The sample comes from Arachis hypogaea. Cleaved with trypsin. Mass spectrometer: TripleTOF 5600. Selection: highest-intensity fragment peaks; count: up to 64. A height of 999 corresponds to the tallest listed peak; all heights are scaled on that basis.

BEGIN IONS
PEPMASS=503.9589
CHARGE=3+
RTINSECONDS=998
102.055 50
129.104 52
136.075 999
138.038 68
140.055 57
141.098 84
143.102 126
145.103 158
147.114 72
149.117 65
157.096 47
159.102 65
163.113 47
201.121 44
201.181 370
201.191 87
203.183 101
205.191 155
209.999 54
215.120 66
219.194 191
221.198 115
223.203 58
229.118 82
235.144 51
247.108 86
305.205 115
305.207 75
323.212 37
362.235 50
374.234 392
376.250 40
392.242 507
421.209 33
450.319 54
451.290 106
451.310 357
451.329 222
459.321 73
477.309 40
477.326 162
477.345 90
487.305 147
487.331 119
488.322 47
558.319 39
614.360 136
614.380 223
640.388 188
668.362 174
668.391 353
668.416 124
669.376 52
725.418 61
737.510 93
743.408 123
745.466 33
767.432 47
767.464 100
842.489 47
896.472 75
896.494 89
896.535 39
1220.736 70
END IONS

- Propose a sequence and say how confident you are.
  (itraq8)-SLYVEYK(itraq8) (prob. 0.99)

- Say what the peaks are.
  m/z 102.055: Imm-E
m/z 136.075: Imm-Y
m/z 201.121: internal-VE-CO
m/z 229.118: internal-VE
m/z 305.207: intact tag
m/z 392.242: b1
m/z 451.310: y1
m/z 477.326: a2
m/z 487.305: b2-H2O
m/z 614.380: y2
m/z 640.388: a3
m/z 668.391: b3
m/z 725.418: y3-H2O
m/z 743.408: y3
m/z 767.464: b4
m/z 842.489: y4
m/z 896.494: b5

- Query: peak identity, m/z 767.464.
  The peak at m/z 767.464 is assigned to b4, which represents the first 4 residues (SLYV), charge 1+.